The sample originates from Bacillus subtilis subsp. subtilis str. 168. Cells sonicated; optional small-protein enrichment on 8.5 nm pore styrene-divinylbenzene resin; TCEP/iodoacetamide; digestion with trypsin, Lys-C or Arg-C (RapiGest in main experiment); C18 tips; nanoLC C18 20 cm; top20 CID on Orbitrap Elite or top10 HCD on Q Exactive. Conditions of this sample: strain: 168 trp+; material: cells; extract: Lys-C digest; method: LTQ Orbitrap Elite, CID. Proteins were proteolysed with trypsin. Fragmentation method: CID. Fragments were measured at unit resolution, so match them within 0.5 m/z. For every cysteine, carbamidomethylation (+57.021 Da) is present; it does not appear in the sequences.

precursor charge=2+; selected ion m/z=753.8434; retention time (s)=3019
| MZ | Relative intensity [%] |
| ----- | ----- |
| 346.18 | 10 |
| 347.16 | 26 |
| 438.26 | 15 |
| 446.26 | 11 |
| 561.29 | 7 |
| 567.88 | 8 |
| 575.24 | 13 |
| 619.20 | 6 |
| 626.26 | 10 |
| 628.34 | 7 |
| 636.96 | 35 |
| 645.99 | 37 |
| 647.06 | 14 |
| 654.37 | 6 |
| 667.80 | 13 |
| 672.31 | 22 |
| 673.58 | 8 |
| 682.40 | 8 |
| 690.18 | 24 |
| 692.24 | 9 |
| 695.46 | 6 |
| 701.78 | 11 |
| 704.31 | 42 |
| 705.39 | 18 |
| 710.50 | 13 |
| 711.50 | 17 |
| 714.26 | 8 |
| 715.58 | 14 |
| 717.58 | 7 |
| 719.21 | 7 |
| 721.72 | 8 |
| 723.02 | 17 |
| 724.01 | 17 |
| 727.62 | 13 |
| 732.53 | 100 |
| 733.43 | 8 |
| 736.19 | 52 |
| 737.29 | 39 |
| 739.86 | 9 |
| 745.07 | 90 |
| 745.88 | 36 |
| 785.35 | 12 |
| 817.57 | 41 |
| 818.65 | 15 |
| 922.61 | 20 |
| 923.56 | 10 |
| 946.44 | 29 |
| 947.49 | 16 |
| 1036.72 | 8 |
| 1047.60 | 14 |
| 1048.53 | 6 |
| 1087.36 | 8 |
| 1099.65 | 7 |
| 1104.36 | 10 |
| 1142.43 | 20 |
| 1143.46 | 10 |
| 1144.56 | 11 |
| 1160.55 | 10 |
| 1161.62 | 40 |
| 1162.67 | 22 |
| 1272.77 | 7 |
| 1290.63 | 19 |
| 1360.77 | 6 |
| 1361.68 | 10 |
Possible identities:
#1 SEEGGTEIEEVAEK	high
Modified residues: none; Elemental formula: C61H99N15O29; Precursor mass error: -0.7 ppm; Intensity explained: 54%; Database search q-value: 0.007; Measured neutral mass: 1505.672 Da; Cleavage: one end was not made by the enzyme
What each peak is:
745.07  precursor-H2O++
704.31  y6+
817.57  y7+
1161.62  y11+
645.99  y12++
636.96  y12-H2O++
946.44  y8+
347.16  y3+
690.18  b7+
1162.67  y11+ isotope
672.31  b7-H2O+
1142.43  b11-H2O+
1290.63  y12+
705.39  y6+ isotope
947.49  y8+ isotope
818.65  y7+ isotope
1047.60  y9+
710.50  y13++
575.24  y5+
785.35  b8-H2O+
446.26  y4+
1144.56  y11-NH3+
1143.46  b11-H2O+ isotope
1160.55  b11+
346.18  b3+
1104.36  y10+
561.29  b6+
1048.53  y9+ isotope
1360.77  b13+